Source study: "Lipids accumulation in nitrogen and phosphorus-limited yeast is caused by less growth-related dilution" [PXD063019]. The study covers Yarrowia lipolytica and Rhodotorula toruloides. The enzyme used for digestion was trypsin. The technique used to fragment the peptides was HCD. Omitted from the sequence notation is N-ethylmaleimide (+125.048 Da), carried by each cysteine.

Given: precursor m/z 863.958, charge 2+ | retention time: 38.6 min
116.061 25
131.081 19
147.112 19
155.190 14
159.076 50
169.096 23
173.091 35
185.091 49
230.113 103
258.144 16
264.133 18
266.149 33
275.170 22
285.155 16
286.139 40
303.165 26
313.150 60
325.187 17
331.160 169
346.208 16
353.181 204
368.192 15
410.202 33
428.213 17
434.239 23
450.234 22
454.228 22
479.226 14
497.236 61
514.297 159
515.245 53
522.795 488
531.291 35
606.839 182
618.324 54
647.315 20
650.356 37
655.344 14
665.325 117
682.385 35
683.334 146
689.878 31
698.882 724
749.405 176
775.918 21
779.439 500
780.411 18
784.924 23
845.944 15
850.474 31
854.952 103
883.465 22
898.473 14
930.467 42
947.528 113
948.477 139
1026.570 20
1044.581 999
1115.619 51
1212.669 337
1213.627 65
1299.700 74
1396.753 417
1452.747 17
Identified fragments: 147.112 = y_1; 275.170 = y_2; 346.208 = y_3; 514.297 = y_5; 682.385 = y_7; 779.439 = y_8; 850.474 = y_9; 947.528 = y_10; 1044.581 = y_11; 522.795 = y_11++; 1115.619 = y_12; 1212.669 = y_13; 606.839 = y_13++; 1299.700 = y_14; 650.356 = y_14++; 1396.753 = y_15; 698.882 = y_15++; 749.405 = y_16++; 784.924 = y_17++; 159.076 = b_2; 230.113 = b_3; 331.160 = b_4; 428.213 = b_5; 515.245 = b_6; 683.334 = b_8; 948.477 = b_11; 1213.627 = b_14; 1452.747 = b_17; 258.144 = y_2-NH3; 689.878 = y_15-H2O++; 775.918 = y_17-H2O++; 313.150 = b_4-H2O; 410.202 = b_5-H2O; 497.236 = b_6-H2O; 665.325 = b_8-H2O; 930.467 = b_11-H2O; 131.081 = a_2; 303.165 = a_4; 655.344 = a_8; 854.952 = p-H2O++; 169.096 = internal-PA; 173.091 = internal-AT; 185.091 = internal-PS; 266.149 = internal-PAP; 286.139 = internal-TPS; 353.181 = internal-PSPA; 368.192 = internal-PAAQ; 434.239 = internal-PAPPA; 450.234 = internal-PSPAP; 531.291 = internal-PAPPAP
Call: SAATPSPAPPAPPAPAAQK [99%]
Elemental formula: C77H123N21O24
Explained intensity: 96%
Cleavages seen: 15 of 18
Protein match: Actin cytoskeleton-regulatory complex protein SLA1 (FGENESH: predicted gene_2.249, A0A0K3C6B2)
Neutral mass: 1725.901 Da
Stretches of unproven order: S1-A2, P13-A14, P15-A16